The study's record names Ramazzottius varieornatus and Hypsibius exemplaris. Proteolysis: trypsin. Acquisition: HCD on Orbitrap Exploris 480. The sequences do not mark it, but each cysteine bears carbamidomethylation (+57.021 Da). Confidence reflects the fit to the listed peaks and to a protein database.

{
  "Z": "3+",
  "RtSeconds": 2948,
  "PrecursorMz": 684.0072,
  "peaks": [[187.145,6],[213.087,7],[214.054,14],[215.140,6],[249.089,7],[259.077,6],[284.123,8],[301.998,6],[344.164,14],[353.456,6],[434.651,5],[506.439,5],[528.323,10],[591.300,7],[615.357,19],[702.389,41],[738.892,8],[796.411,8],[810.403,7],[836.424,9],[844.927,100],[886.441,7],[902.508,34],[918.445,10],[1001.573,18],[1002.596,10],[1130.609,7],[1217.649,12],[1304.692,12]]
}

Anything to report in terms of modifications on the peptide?
Yes. Modification(s): oxidation on M3.

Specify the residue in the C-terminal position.
Lysine [K].

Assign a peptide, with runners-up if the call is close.
  ITM[Oxidation]PDATSSEVSLSSGARPK - 0.99

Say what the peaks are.
- 844.93: y17^2
- 702.39: y7
- 902.51: y9
- 615.36: y6
- 1001.57: y10
- 344.16: b3-H2O
- 1304.69: y13
- 1217.65: y12
- 528.32: y5
- 918.45: y18^2
- 836.42: y17-NH3^2
- 284.12: int PDA
- 738.89: y15^2
- 1130.61: y11
- 886.44: y18-CH4SO^2
- 213.09: int PD
- 249.09: int TM[Oxidation]
- 187.15: a2
- 215.14: b2